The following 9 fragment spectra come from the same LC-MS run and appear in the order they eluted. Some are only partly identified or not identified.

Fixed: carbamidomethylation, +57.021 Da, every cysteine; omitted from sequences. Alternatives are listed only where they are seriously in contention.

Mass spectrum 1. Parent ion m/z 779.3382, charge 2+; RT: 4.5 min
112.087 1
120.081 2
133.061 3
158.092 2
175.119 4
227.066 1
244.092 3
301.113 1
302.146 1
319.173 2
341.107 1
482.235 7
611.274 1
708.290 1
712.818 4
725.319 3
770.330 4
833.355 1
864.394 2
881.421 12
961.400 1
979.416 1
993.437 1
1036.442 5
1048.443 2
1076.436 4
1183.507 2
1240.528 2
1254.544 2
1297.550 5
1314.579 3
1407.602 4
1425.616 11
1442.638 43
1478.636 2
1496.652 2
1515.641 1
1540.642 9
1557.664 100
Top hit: DQGGFGDRNEYGSR [99%]
Formula: C63H92N22O25 | Precursor mass error: +0.9 ppm | Matched intensity: 90%
What each peak is: 175.119 y1 | 319.173 y3 | 482.235 y4 | 611.274 y5 | 725.319 y6 | 881.421 y7 | 1314.579 y12 | 1442.638 y13 | 244.092 b2 | 301.113 b3 | 833.355 b8 | 1076.436 b10 | 158.092 y1-NH3 | 302.146 y3-NH3 | 708.290 y6-NH3 | 864.394 y7-NH3 | 979.416 y8-NH3 | 1036.442 y9-NH3 | 1183.507 y10-NH3 | 1240.528 y11-NH3 | 1297.550 y12-NH3 | 1425.616 y13-NH3 | 712.818 y13-H2O^2+ | 227.066 b2-NH3 | 341.107 b4-NH3 | 1048.443 a10 | 770.330 parent-H2O^2+ | 1557.664 parent | 112.087 imm R-NH3 | 120.081 imm F

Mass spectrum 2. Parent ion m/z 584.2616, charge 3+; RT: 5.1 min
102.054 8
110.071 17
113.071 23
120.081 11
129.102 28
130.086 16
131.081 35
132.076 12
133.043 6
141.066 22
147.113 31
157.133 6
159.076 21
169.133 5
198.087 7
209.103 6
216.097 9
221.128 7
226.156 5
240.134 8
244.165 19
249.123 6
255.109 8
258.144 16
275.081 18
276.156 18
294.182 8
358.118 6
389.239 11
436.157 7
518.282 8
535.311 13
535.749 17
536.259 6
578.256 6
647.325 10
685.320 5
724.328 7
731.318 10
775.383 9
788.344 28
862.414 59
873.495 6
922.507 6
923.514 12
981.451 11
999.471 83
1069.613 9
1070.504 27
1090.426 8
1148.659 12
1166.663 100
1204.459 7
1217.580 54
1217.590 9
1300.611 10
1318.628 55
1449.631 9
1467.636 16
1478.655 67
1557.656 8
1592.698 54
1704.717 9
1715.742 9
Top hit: GTNCTFAHSQEELEK [99%]
Formula: C72H111N21O28S | Precursor mass error: +0.1 ppm | Matched intensity: 67%
What each peak is: 147.113 y1 | 276.156 y2 | 389.239 y3 | 518.282 y4 | 647.325 y5 | 775.383 y6 | 862.414 y7 | 999.471 y8 | 1070.504 y9 | 1217.580 y10 | 1318.628 y11 | 1478.655 y12 | 1592.698 y13 | 159.076 b2 | 129.102 y1-H2O | 130.086 y1-NH3 | 258.144 y2-H2O | 1300.611 y11-H2O | 731.318 y12-NH3^2+ | 788.344 y13-NH3^2+ | 141.066 b2-H2O | 255.109 b3-H2O | 131.081 a2 | 578.256 parent-H2O^3+ | 198.087 int(TN-H2O) | 209.103 int(AH) | 216.097 int(TN) | 221.128 int(TF-CO) | 249.123 int(TF) | 275.081 int(NC) | 102.054 imm E | 110.071 imm H | 120.081 imm F | 133.043 imm C(cam)

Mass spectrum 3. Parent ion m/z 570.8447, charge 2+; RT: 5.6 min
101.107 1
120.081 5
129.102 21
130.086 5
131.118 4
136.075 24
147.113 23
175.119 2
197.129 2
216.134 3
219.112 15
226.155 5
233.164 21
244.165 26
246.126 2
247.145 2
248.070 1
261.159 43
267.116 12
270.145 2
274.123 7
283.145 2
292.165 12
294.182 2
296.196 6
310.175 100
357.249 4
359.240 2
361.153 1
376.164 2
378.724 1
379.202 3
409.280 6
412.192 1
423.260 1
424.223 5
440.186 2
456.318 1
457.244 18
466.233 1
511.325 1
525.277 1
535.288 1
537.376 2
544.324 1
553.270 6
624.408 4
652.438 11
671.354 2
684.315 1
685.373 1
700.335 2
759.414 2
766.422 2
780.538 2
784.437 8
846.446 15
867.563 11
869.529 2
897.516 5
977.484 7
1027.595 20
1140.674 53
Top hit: ICSKPVVLPK [99%]
Formula: C52H93N13O13S | Precursor mass error: +1.0 ppm | Matched intensity: 40%
What each peak is: 147.113 y1 | 244.165 y2 | 357.249 y3 | 456.318 y4 | 652.438 y6 | 780.538 y7 | 867.563 y8 | 1027.595 y9 | 274.123 b2 | 361.153 b3 | 685.373 b6 | 784.437 b7 | 897.516 b8 | 129.102 y1-H2O | 130.086 y1-NH3 | 226.155 y2-H2O | 766.422 b7-H2O | 246.126 a2 | 869.529 a8 | 1140.674 parent | 296.196 int(PVV) | 376.164 int(CSK) | 409.280 int(PVVL) | 101.107 imm K

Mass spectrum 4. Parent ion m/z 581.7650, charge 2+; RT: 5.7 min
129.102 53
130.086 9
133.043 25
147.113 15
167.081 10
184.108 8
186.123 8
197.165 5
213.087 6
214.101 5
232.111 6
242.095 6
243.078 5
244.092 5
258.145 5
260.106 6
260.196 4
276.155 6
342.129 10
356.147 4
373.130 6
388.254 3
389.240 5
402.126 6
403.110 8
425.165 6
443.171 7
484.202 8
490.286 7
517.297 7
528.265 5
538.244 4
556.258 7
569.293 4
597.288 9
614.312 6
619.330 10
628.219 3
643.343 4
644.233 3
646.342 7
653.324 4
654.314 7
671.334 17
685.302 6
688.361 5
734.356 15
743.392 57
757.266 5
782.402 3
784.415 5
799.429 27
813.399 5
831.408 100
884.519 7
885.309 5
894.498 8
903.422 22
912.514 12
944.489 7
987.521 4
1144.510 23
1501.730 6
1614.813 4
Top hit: QMCPEEQLK [99%]
Formula: C47H79N13O17S2 | Precursor mass error: -0.3 ppm | Matched intensity: 39%
What each peak is: 147.113 y1 | 260.196 y2 | 388.254 y3 | 517.297 y4 | 646.342 y5 | 743.392 y6 | 903.422 y7 | 260.106 b2 | 129.102 y1-H2O | 130.086 y1-NH3 | 242.095 b2-H2O | 243.078 b2-NH3 | 402.126 b3-H2O | 403.110 b3-NH3 | 628.219 b5-H2O | 757.266 b6-H2O | 232.111 a2 | 356.147 int(PEE) | 484.202 int(PEEQ) | 597.288 int(PEEQL) | 133.043 imm C(cam)
Probably co-isolated: KIDQEGKIPDETLEK/3 at m/z 581.64, with 276.155 y2 | 389.240 y3 | 490.286 y4 | 614.312 b5 | 619.330 y5 | 671.334 b6 | 734.356 y6 | 799.429 b7 | 831.408 y7 | 912.514 b8 | 944.489 y8 | 1501.730 y13 | 1614.813 y14

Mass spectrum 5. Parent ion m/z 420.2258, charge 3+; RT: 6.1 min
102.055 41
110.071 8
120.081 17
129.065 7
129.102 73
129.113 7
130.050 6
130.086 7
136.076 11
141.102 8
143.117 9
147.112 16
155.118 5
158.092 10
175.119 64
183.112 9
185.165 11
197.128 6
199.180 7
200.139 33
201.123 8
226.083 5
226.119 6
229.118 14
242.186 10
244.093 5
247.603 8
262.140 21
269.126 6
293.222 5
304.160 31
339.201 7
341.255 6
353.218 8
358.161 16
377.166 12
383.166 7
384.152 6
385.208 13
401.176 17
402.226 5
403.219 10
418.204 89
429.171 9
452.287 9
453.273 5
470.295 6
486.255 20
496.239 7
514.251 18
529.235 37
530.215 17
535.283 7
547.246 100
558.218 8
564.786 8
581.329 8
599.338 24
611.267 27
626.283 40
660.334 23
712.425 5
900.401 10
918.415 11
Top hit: IKVEELENER [98%]
Formula: C53H91N15O20 | Precursor mass error: -0.7 ppm | Matched intensity: 57%
What each peak is: 175.119 y1 | 304.160 y2 | 418.204 y3 | 547.246 y4 | 660.334 y5 | 918.415 y7 | 242.186 b2 | 341.255 b3 | 470.295 b4 | 599.338 b5 | 712.425 b6 | 158.092 y1-NH3 | 401.176 y3-NH3 | 529.235 y4-H2O | 530.215 y4-NH3 | 900.401 y7-H2O | 564.786 y9-NH3^2+ | 452.287 b4-H2O | 453.273 b4-NH3 | 581.329 b5-H2O | 201.123 int(VE-CO) | 226.083 int(EN-H2O) | 229.118 int(VE) | 244.093 int(EN) | 358.161 int(VEE) | 486.255 int(KVEE) | 102.055 imm E | 129.113 imm R

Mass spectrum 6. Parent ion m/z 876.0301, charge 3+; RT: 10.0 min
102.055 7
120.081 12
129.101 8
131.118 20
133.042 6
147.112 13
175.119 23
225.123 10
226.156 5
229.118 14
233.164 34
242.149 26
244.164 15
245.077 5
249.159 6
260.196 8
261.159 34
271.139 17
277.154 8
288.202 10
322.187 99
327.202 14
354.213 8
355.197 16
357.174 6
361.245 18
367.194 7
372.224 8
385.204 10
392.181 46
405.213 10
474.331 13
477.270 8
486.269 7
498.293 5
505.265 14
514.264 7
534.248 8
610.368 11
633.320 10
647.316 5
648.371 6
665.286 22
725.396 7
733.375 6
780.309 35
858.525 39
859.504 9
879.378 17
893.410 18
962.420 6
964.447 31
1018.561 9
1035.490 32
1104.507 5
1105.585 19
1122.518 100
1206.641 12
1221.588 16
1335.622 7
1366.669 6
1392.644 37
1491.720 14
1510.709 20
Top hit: KPVWVDEEDEDEEM[+15.9949]VDMMNNR [90%]
Formula: C107H164N28O43S3 | Precursor mass error: +0.6 ppm | Matched intensity: 13%
What each peak is: 175.119 y1 | 534.248 y4 | 665.286 y5 | 780.309 y6 | 879.378 y7 | 226.156 b2 | 610.368 b5 | 725.396 b6 | 962.420 y8-CH4SO | 102.055 imm E

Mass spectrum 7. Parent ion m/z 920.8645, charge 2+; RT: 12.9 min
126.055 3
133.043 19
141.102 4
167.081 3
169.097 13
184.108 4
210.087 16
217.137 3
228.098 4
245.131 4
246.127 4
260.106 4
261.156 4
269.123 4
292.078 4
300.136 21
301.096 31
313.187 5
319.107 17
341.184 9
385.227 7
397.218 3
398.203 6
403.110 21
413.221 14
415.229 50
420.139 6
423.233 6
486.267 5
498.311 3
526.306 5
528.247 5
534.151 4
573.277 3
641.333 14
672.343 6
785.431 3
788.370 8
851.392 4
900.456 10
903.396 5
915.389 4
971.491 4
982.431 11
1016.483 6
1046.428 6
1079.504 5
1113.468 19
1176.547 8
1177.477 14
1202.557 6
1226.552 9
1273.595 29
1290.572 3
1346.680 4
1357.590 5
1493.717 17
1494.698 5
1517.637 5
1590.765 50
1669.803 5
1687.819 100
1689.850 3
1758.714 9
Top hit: QMCMIMMEM[+15.9949]TDFTR [80%]; or QMCMIMM[+15.9949]EMTDFTR [10%]
These differ only in where the modification sits.
What each peak is (top candidate): 423.233 y3 | 915.389 y7 | 1046.428 y8 | 1177.477 y9 | 1290.572 y10 | 260.106 b2 | 420.139 b3 | 851.392 y7-CH4SO | 982.431 y8-CH4SO | 1113.468 y9-CH4SO | 1226.552 y10-CH4SO | 1357.590 y11-CH4SO | 403.110 b3-NH3 | 534.151 b4-NH3 | 133.043 imm C(cam)

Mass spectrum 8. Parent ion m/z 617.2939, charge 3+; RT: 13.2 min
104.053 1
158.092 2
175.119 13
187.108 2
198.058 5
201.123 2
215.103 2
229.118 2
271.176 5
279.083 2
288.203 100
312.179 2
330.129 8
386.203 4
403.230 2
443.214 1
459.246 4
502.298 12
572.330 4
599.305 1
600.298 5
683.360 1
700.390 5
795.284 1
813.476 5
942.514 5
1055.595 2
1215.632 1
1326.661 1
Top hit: M[+15.9949]MLDQCLELQLFHR [50%]; or MM[+15.9949]LDQCLELQLFHR [45%]
These differ only in where the modification sits.
What each peak is (top candidate): 175.119 y1 | 312.179 y2 | 459.246 y3 | 572.330 y4 | 700.390 y5 | 813.476 y6 | 942.514 y7 | 1055.595 y8 | 1215.632 y9 | 279.083 b2 | 795.284 b6 | 158.092 y1-NH3 | 683.360 y5-NH3 | 1326.661 y10-NH3 | 104.053 imm M

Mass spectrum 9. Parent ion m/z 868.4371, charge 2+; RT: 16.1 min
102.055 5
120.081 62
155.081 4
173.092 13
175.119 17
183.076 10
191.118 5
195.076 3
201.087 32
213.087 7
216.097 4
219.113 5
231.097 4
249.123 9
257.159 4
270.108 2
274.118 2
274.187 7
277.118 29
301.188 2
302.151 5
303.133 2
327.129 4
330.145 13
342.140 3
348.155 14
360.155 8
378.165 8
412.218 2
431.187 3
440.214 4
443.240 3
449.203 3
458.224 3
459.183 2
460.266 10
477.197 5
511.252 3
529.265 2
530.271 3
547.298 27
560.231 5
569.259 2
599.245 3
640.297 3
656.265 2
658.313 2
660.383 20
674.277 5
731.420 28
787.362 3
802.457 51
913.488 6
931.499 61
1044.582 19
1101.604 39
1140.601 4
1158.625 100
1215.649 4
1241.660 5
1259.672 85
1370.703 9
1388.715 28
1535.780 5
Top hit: EAFETGGLEAALSWVR [99%]
Formula: C78H118N20O25 | Precursor mass error: +1.1 ppm | Matched intensity: 92%
What each peak is: 175.119 y1 | 274.187 y2 | 460.266 y3 | 547.298 y4 | 660.383 y5 | 731.420 y6 | 802.457 y7 | 931.499 y8 | 1044.582 y9 | 1101.604 y10 | 1158.625 y11 | 1259.672 y12 | 1388.715 y13 | 1535.780 y14 | 201.087 b2 | 348.155 b3 | 477.197 b4 | 257.159 y2-NH3 | 443.240 y3-NH3 | 530.271 y4-NH3 | 913.488 y8-H2O | 1241.660 y12-H2O | 1370.703 y13-H2O | 183.076 b2-H2O | 330.145 b3-H2O | 459.183 b4-H2O | 560.231 b5-H2O | 674.277 b7-H2O | 787.362 b8-H2O | 102.055 a1 | 173.092 a2 | 449.203 a4 | 191.118 int(AF-CO) | 213.087 int(ET-H2O) | 216.097 int(TGG) | 219.113 int(AF) | 231.097 int(ET) | 249.123 int(FE-CO) | 274.118 int(SW) | 277.118 int(FE) | 360.155 int(FET-H2O) | 378.165 int(FET) | 120.081 imm F

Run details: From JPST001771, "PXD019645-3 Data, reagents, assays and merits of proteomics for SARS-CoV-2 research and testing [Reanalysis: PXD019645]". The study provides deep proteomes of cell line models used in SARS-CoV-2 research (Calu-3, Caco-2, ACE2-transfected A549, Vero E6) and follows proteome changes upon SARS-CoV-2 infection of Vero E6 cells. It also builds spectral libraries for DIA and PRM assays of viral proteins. Cell lysates digested, peptides fractionated into many fractions (possibly stable isotope labelled), analysed by LC-MS/MS on an Orbitrap Fusion Lumos; reanalysed with MaxQuant. Recorded for this sample: material: cells. Protein cleavage by trypsin. Measurements were performed with Orbitrap Fusion Lumos as the instrument.